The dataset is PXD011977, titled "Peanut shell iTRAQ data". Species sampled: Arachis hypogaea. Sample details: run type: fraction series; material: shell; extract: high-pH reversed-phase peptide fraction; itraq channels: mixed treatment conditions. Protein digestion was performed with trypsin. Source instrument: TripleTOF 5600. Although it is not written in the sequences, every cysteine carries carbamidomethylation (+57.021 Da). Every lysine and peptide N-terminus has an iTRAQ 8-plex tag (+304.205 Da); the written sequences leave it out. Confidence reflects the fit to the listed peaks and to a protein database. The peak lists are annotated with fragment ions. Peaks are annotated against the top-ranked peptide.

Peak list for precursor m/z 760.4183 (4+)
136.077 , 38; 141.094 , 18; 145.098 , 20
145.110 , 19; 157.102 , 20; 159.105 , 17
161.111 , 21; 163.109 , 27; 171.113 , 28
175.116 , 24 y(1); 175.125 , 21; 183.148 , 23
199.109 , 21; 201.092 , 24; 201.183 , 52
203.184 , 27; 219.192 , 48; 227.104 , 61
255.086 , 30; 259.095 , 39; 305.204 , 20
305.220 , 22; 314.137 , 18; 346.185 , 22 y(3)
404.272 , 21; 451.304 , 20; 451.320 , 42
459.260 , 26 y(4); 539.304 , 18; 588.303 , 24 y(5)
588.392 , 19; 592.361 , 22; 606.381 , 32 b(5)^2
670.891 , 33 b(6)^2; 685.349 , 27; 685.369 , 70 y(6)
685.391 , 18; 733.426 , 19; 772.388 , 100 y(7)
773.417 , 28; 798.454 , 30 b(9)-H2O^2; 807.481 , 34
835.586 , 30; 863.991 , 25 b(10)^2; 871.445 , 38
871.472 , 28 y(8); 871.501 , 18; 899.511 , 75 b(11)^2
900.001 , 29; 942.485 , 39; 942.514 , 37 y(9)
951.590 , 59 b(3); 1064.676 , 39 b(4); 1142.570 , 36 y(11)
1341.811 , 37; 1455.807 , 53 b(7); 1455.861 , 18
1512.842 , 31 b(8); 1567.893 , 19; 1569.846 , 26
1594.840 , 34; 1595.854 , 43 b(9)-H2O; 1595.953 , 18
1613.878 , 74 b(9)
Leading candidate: KVDLFEN(+0.98)GTIAVAEAVSPELGNR
Est. probability: 98%
Molecular formula: C120[13C]14H220N34[15N]2O43 | Calculated monoisotopic mass: 3037.6545 Da | Precursor error: -3.4 ppm | Explained intensity: 42% | Bond coverage: 18 of 22 | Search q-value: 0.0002 | From protein: AAA+ ATPase domain-containing protein (Ahy_A04g020591, A0A445DI38) | Location: 111-133 | Species: Arachis hypogaea | Measured neutral mass: 3037.644 Da | Stretches of unproven order: K1-D3, A13-E14, G21-N22